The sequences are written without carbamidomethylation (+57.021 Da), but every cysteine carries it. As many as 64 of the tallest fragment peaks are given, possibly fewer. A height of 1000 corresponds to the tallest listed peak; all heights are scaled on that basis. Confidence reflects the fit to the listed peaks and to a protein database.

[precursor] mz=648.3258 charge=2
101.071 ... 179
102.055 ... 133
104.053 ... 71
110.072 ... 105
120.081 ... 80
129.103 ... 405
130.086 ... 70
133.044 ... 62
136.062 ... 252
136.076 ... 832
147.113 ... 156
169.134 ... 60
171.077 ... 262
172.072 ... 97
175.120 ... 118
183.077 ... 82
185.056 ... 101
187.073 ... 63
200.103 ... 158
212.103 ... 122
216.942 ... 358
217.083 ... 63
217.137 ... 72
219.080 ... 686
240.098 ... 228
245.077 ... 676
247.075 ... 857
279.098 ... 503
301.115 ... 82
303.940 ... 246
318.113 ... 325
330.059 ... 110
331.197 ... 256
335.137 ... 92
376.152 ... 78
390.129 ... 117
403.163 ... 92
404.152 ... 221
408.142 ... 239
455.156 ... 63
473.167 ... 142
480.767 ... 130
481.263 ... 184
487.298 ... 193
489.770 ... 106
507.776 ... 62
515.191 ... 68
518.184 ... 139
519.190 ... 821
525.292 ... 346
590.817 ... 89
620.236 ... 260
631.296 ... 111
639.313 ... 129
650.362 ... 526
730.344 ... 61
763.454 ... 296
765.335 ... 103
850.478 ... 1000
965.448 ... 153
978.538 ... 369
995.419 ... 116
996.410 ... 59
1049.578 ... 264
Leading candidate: DMAQSIYRPSK - 99%
Modified residues: none
Calculated monoisotopic mass: 1294.6340 Da
Error: +2.4 ppm
Share of listed intensity explained: 54%
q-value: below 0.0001
Protein: SNW domain-containing protein 1 (Snw1, Q9CSN1)
Residues: 442-452
Species: Mus musculus
Residues whose order the peaks leave open: P9-S10
Marked peaks:
y7	850.478
b2	247.075
Imm-Y	136.076
a2	219.080
y5	650.362
y1-H2O	129.103
y8	978.538
y9++	525.292
b3	318.113
y6	763.454
y9	1049.578
y3	331.197
y4	487.298
y8-NH3++	481.263
Imm-Q	101.071
internal AQ	200.103
y1	147.113
b8	965.448
y8-H2O++	480.767
precursor-H2O++	639.313
y8++	489.770
y10++	590.817
Imm-M	104.053
y1-NH3	130.086
b5-H2O	515.191

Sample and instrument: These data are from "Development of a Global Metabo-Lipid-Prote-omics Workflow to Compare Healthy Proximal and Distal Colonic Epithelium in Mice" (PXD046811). The sample is from Mus musculus. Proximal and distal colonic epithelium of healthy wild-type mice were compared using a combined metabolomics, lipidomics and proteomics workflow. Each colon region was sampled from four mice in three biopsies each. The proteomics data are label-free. The sample: genotype: wild type; health: healthy. Proteolysis was carried out with trypsin. Instrument and fragmentation method: Q Exactive HF-X, HCD.